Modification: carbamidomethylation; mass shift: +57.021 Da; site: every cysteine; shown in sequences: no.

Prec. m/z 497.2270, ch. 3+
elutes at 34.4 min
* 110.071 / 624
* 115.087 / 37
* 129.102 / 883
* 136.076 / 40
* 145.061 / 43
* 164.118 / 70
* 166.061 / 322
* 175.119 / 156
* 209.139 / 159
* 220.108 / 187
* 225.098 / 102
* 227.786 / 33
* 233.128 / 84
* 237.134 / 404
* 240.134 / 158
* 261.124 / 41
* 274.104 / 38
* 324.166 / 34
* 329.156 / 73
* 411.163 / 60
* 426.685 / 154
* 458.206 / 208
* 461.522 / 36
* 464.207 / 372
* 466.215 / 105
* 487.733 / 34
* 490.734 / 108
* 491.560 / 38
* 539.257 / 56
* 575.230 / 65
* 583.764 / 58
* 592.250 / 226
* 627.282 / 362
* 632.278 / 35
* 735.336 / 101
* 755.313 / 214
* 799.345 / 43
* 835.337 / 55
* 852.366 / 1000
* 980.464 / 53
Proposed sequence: VHSGEKPYQCER - 90%
Modifications: only the fixed ones
Error: -12.6 ppm
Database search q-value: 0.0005
Peak identities: 175.119 = y1 | 592.250 = y4 | 755.313 = y5 | 852.366 = y6 | 426.685 = y6^2+ | 980.464 = y7 | 490.734 = y7^2+ | 583.764 = y9^2+ | 627.282 = y10^2+ | 464.207 = y11^3+ | 237.134 = b2 | 324.166 = b3 | 835.337 = y6-NH3 | 209.139 = a2 | 491.560 = precursor-NH3^3+ | 145.061 = SG internal | 225.098 = HS internal | 233.128 = PY-CO internal | 261.124 = PY internal | 274.104 = SGE internal | 411.163 = HSGE internal | 110.071 = Imm-H | 136.076 = Imm-Y

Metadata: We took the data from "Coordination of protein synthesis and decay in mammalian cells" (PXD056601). Species of origin: Mus musculus. The sample was digested using trypsin. Instrument: Orbitrap Exploris 480 (fragmentation by HCD).